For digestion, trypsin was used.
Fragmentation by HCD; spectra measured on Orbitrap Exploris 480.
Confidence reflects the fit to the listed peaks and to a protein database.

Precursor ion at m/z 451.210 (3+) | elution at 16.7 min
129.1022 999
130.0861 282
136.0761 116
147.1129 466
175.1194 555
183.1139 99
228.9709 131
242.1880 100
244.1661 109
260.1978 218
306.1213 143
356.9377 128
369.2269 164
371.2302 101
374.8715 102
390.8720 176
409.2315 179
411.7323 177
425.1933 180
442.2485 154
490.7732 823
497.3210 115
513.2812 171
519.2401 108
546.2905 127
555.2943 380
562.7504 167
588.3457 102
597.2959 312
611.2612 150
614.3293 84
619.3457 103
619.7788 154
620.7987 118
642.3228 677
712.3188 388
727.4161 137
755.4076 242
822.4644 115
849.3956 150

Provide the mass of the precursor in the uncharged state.
It is 1350.608 Da, since (m/z − 1.00728) × 3 gives that value.

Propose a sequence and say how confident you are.
INSSTHS[Formyl]GMPHR - 90%

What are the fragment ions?
ion	m/z
y(1)	175.1194
y(6)	712.3188
y(5)	597.2959
y(7)²⁺	425.1933
y(3)	409.2315
y(10)²⁺	562.7504
y(11)²⁺	619.7788
y(11)-NH3²⁺	611.2612
y(9)²⁺	519.2401

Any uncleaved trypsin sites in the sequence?
No, none.

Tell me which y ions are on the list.
y1, y3, y5, y6, y7, y9, y10 and y11.